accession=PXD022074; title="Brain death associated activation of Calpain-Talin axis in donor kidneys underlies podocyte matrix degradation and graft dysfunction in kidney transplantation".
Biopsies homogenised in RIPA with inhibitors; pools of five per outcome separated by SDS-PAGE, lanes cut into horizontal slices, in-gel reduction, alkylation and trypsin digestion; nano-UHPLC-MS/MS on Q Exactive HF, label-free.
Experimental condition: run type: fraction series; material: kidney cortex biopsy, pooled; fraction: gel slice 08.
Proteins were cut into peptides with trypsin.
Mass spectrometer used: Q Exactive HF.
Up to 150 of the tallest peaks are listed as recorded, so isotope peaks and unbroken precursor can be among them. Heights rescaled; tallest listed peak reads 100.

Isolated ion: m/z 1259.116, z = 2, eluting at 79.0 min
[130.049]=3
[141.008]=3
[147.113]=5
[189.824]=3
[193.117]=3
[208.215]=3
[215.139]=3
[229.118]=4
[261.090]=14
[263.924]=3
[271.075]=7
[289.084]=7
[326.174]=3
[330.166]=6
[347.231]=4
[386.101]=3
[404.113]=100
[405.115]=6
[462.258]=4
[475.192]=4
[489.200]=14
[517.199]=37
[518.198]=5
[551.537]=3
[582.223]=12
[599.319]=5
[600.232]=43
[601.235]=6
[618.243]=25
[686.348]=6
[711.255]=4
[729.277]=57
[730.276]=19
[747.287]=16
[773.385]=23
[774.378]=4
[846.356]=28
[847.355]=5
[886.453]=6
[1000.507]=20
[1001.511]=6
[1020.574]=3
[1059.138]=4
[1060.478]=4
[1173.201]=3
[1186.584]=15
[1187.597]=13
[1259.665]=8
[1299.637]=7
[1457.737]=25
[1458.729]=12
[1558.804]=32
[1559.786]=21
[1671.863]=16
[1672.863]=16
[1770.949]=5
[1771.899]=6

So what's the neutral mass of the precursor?
2516.217 Da, obtained as 2 × (m/z − 1.00728).

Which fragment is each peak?
y1	147.113
internal LT	215.139
internal DL	229.118
a2	261.090
b2-H2O	271.075
b2	289.084
internal DLT	330.166
y3	347.231
b3-H2O	386.101
b3	404.113
b3 13C	405.115
y4	462.258
a4	489.200
b4	517.199
b4 13C	518.198
y5	599.319
b5-H2O	600.232
b5-H2O 13C	601.235
b5	618.243
y6	686.348
b6-H2O	729.277
b6-H2O 13C	730.276
b6	747.287
y7	773.385
b7	846.356
b7 13C	847.355
y8	886.453
y9	1000.507
y9 13C	1001.511
b9	1060.478
y10	1186.584
y10 13C	1187.597
y13	1457.737
y13 13C	1458.729
y14	1558.804
y15	1671.863
y15 13C	1672.863
y16	1770.949

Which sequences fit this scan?
[Delta:H(2)C(2)]-DM[Oxidation]DLTEVITGTLWNLSSHDSIK (0.90)